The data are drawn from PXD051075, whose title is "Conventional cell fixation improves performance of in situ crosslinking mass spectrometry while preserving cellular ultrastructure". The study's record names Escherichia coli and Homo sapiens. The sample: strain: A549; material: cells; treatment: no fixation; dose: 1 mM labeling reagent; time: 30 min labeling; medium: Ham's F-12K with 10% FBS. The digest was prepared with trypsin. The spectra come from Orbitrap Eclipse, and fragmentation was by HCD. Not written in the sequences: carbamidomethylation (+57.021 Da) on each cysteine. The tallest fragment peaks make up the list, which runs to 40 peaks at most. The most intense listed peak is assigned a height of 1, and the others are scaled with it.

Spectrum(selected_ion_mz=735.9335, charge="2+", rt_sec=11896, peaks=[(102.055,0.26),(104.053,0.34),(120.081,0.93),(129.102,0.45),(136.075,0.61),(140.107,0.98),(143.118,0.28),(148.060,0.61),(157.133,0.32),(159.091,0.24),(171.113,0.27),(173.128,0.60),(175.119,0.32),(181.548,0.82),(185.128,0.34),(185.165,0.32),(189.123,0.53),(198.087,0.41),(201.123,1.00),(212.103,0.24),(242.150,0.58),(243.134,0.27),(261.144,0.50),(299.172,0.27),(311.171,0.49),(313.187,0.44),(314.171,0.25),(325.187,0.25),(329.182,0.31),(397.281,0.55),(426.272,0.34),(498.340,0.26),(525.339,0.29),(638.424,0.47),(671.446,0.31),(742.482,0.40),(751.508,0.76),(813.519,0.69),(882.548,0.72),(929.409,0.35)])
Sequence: VLK(+56.03)QLLMLQSLE, 90%
Mods: propionylation on K3; Calculated monoisotopic mass: 1469.8527 Da; Error: -0.2 ppm; Explained intensity: 34%; Backbone bonds with an ion: 7 of 11; From protein: AP-2 complex subunit sigma (AP2S1, P53680); Position in protein: 131-142; Order taken from the database: V1-K3, L8-S10
Peak assignments: 102.055: E immonium, 104.053: M immonium, 148.060: y1, 185.165: a2, 243.134: y2-18, 261.144: y2, 311.171: int. LQS-18, 329.182: int. LQS, 397.281: b3, 426.272: int. LK(+56.03)Q, 525.339: b4, 638.424: b5, 751.508: b6, 882.548: b7